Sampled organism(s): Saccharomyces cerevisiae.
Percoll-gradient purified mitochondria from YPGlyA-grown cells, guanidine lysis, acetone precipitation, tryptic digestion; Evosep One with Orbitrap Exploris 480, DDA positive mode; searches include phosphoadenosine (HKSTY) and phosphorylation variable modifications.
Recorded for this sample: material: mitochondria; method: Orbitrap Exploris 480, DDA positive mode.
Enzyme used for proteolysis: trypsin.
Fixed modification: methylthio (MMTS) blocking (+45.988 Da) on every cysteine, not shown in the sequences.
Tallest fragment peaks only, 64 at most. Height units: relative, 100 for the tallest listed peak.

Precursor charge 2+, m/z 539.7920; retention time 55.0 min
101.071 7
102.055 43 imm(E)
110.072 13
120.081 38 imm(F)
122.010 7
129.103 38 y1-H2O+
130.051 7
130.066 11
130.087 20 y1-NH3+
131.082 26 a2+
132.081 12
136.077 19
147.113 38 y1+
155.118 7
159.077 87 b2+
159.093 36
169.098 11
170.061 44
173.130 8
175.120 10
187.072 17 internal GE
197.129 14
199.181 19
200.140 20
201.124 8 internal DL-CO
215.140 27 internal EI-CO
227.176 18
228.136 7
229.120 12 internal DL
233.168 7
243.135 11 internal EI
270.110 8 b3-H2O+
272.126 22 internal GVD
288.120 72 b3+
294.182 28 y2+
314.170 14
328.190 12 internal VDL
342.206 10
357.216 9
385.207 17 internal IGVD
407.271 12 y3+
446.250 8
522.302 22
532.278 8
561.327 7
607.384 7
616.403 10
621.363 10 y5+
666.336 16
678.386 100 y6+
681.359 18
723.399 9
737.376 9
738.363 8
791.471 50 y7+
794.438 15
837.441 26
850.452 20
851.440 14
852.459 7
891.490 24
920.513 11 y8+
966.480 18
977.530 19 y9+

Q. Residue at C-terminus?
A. K, that is, lysine.

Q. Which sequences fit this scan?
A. TGEIGVDLFK
How sure: 99%

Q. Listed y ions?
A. y1, y2, y3, y5, y6, y7, y8 and y9.

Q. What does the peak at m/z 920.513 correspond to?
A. For m/z 920.513, the assignment is y8+: the last 8 residues (EIGVDLFK), charge 1+.

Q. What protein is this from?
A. Glycerol-3-phosphate O-acyltransferase 2 (GPT2, P36148), residues 560 to 569.

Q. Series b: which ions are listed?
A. b2 and b3.